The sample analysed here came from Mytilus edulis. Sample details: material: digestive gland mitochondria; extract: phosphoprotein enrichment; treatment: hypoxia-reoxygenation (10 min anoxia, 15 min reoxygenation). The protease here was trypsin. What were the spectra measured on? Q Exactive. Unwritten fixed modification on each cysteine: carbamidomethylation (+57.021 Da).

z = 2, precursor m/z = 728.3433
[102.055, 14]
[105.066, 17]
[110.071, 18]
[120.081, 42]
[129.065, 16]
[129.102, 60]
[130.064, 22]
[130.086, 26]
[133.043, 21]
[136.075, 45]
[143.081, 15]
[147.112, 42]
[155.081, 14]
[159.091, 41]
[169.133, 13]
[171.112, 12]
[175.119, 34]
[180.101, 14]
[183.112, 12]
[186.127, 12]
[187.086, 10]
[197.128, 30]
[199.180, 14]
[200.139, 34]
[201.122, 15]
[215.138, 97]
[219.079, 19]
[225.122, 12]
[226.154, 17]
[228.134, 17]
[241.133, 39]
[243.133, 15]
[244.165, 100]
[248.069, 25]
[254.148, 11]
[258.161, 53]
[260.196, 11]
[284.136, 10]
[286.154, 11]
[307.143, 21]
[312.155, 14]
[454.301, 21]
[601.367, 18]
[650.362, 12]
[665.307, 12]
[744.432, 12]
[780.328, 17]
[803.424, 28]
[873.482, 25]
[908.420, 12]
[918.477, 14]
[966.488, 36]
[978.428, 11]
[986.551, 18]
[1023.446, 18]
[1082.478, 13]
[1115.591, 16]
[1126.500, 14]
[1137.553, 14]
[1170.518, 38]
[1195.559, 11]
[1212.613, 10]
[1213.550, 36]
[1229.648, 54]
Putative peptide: WVFDKDWTACK
Confidence in the match: almost certain
Mods: only the fixed ones; Precursor error: +4.7 ppm; Matched intensity: 27%; Cleavages seen: 7 of 10; Observed mass: 1454.672 Da; Order not fixed by the main ion series: W1-V2, W7-A9
Fragment matches:
* 129.102 = y1-H2O
* 258.161 = a2
* 120.081 = imm(F)
* 147.112 = y1
* 159.091 = imm(W)
* 1170.518 = y9
* 130.086 = y1-NH3
* 307.143 = y2
* 133.043 = imm(C(cam))
* 1023.446 = y8
* 780.328 = y6
* 908.420 = y7
* 665.307 = y5
* 286.154 = b2
Apparently also in the isolation window: EISCYSDFPIPK, charge 2, m/z 728.34; its peaks: b2 243.133, y2 244.165, y4 454.301, y5 601.367, y7 803.424, y8 966.488, y10 1213.550